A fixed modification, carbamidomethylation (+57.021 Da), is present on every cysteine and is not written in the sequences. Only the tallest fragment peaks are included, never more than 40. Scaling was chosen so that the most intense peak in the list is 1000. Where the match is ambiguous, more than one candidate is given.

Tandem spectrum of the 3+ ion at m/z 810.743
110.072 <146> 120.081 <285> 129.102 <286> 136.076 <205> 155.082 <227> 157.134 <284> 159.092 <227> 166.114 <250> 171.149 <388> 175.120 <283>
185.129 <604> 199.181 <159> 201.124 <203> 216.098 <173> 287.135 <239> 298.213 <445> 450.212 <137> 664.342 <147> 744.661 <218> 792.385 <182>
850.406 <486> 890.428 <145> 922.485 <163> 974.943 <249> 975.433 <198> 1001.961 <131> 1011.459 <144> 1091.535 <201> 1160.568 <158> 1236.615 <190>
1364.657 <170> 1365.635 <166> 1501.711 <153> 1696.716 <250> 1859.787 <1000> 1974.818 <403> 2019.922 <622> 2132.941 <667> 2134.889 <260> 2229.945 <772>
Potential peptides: {"IALLANGEFHSGEQLGETLGMSR": 0.99}
Chemical formula: C104H168N30O35S
Monoisotopic mass: 2429.2009 Da
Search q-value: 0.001
Precursor neutral mass: 2429.207 Da
Residues the ladder does not order: I1-A2, N6-F9, S11-L15, G16-E17, T18-L19, G20-S22
Peaks accounted for: 110.072 [imm H], 120.081 [imm F], 157.134 [a2], 175.120 [y1], 185.129 [b2], 298.213 [b3], 450.212 [y4], 664.342 [y6], 850.406 [y8], 974.943 [y18^2], 1001.961 [y19-NH3^2], 1364.657 [y13], 1501.711 [y14], 2019.922 [y19]

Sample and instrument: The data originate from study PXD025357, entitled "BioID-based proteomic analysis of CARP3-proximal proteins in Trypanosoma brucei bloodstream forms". The sample was prepared from Trypanosoma brucei. Proteins were proteolysed with trypsin. The instrument used was Q Exactive. Multiply charged fragments may be listed at their singly charged m/z, since the data were charge-deconvoluted.